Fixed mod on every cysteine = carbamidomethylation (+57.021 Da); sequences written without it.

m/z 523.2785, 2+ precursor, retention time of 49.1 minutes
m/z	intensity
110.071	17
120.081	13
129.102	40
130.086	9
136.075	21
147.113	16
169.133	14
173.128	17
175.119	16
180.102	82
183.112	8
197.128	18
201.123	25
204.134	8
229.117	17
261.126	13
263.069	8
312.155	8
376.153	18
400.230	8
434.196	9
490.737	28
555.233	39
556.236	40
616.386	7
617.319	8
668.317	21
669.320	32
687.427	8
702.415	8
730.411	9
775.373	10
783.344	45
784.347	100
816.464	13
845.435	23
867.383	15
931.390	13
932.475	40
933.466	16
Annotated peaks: 147.113 -> y1 +K, 617.319 -> y5, 730.411 -> y6 +L, 845.435 -> y7 +D, 932.475 -> y8 +S, 201.123 -> b2 +LS, 129.102 -> y1-H2O, 130.086 -> y1-NH3, 183.112 -> b2-H2O, 173.128 -> a2
Candidates, best first:
* LSDLNNLEK	confident
Mods: none
Bond coverage: 5 of 8
Observed mass: 1044.542 Da
Residues the ladder does not order: N5-E8
Probable co-eluting peptide: LM(+15.99)DIGCYR/2 at m/z 522.24, with 175.119 -> y1, 261.126 -> b2, 376.153 -> b3, 555.233 -> y4, 668.317 -> y5, 783.344 -> y6

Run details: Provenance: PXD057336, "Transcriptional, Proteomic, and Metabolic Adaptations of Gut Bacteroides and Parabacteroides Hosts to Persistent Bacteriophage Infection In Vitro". The proteins underwent trypsin digestion. The fragmentation method was HCD, and the measurements were made on Orbitrap Exploris 480.